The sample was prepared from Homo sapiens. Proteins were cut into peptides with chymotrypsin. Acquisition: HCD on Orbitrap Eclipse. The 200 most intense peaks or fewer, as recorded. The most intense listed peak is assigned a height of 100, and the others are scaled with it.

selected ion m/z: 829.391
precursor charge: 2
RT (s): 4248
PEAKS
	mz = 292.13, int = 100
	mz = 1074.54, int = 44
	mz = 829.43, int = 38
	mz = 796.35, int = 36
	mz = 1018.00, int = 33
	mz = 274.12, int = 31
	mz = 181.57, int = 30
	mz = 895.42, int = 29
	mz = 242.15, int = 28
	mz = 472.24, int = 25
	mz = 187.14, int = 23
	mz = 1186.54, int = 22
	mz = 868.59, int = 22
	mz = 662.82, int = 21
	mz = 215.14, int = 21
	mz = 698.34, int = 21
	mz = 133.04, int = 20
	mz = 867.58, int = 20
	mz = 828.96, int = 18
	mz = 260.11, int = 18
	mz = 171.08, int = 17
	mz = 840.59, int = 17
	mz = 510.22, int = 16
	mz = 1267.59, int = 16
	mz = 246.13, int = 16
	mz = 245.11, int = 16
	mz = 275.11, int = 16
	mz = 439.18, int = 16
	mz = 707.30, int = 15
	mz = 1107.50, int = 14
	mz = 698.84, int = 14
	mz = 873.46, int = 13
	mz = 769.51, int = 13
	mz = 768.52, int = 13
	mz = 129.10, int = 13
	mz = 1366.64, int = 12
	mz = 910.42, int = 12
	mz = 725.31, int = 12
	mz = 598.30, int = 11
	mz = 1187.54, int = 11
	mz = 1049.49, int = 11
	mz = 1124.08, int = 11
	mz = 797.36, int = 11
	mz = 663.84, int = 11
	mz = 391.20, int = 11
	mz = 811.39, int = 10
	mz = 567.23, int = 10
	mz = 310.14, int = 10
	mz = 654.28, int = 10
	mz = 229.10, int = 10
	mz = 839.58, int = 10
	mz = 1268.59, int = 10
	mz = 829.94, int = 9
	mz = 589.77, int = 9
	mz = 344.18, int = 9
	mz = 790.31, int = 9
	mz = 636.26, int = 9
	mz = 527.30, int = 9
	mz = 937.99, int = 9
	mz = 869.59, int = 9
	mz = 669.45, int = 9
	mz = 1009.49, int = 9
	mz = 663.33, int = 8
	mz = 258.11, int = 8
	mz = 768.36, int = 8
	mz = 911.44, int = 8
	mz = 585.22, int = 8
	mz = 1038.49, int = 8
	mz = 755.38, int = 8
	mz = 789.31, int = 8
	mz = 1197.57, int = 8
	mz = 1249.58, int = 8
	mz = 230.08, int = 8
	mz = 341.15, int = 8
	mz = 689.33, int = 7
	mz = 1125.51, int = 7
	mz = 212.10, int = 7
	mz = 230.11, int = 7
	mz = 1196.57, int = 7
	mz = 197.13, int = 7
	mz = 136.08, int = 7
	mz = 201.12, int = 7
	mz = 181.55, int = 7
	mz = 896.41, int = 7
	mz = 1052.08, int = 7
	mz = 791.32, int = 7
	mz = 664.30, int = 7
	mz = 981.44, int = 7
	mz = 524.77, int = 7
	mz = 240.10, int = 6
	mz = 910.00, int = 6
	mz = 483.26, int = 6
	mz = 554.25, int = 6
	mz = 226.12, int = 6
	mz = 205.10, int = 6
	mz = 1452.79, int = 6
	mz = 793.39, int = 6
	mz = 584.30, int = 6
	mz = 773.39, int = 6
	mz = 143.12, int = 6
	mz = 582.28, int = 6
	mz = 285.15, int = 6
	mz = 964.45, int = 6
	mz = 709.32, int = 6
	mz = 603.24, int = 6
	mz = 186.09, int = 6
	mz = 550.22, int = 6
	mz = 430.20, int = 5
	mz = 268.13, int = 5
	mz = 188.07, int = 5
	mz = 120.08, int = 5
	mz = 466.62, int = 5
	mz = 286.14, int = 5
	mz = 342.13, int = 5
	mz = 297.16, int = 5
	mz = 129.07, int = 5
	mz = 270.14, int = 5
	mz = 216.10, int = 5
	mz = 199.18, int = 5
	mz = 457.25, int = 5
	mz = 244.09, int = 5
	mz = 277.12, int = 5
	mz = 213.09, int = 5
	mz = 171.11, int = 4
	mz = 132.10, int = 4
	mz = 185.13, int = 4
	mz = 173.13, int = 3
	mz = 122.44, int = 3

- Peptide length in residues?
  The peptide is 16 residues long.

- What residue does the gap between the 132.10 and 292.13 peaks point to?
  The spacing comes out at 160.03. That corresponds to cysteine (C) with carbamidomethylation, residue mass 160.03.

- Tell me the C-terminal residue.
  Leucine or isoleucine [L/I].

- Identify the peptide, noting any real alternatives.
  TLEQPPDEAGSAAVC(+57.02)L
P(correct): 99%

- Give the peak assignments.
  132.10 y1 +L; 292.13 y2 +C(+57.02); 391.20 y3 +V; 1186.54 y12; 215.14 b2 +TL; 344.18 b3 +E; 472.24 b4 +Q; 910.42 b8; 981.44 b9 +A; 1038.49 b10 +G; 1125.51 b11 +S; 1196.57 b12 +A; 1267.59 b13 +A; 1366.64 b14 +V; 274.12 y2-H2O; 197.13 b2-H2O; 964.45 b9-NH3; 1107.50 b11-H2O; 1249.58 b13-H2O; 187.14 a2; 212.10 int SAA-H2O; 216.10 int AGS; 230.11 int SAA; 242.15 int AAV; 310.14 int PPD; 342.13 int PDE; 439.18 int PPDE; 510.22 int PPDEA; 133.04 immonium C(cam); 1187.54 y12 isotope; 1197.57 b12 isotope; 1268.59 b13 isotope

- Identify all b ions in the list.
  b2, b3, b4, b8, b9, b10, b11, b12, b13 and b14.

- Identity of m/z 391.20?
  m/z 391.20 corresponds to y3, i.e. the last 3 residues (VCL), charge 1+.